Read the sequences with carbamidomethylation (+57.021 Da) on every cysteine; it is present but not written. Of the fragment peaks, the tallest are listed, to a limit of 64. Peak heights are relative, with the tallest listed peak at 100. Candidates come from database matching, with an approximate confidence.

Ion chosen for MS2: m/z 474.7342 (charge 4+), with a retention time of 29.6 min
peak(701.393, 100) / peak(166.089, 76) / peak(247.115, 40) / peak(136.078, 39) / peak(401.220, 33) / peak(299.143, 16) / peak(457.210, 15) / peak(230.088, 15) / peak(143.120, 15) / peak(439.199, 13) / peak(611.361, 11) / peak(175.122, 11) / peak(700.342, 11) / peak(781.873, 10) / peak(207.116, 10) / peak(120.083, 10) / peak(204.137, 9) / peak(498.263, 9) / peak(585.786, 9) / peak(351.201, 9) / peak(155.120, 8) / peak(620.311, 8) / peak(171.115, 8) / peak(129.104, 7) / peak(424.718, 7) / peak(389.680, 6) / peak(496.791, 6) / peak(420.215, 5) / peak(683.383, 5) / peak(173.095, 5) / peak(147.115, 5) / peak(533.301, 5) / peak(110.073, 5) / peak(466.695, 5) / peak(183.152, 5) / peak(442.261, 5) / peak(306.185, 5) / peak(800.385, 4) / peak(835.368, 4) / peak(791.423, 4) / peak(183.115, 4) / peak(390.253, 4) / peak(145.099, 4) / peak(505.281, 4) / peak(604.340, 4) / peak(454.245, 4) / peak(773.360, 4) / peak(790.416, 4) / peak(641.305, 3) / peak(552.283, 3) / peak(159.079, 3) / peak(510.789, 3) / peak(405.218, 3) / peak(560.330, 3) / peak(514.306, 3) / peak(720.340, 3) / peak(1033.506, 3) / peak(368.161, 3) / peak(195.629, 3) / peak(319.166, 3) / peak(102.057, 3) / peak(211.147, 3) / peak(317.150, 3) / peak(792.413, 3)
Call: VAYYTQHNEGLDDSKR
Confidence: very strong
PTMs: none
Chemical formula: C81H122N24O29
Precursor error: +14.1 ppm
Explained intensity: 22%
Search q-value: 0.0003
Protein: ABC transporter ATP-binding protein (BTBSAS_140015, A0A1D2LAS6)
Location: 384-399
Species: Brochothrix thermosphacta
Observed mass: 1894.908 Da
Assignments:
* 102.057 = imm. E
* 110.073 = imm. H
* 136.078 = imm. Y
* 143.120 = a_2
* 171.115 = b_2
* 175.122 = y_1
* 195.629 = y_3^2+
* 306.185 = a_3
* 390.253 = y_3
* 505.281 = y_4
* 585.786 = y_10^2+
* 620.311 = y_5
* 641.305 = y_11-NH3^2+
* 700.342 = y_12^2+
* 773.360 = y_13-NH3^2+
* 781.873 = y_13^2+
* 790.416 = y_7
* 1033.506 = y_9
Another precursor seems to contribute: ATEHLKEPLPER (3+, m/z 473.93): b_2 173.095, y_3 401.220, b_4 439.199, y_4 514.306, b_5 552.283, y_5 611.361

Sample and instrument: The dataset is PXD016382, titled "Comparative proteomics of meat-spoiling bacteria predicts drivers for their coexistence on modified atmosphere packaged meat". The sample: material: bacterial cells; medium: meat simulation medium; time: exponential growth phase. The protease used was trypsin. The mass spectrometer used was Q Exactive HF-X, with HCD as the fragmentation method.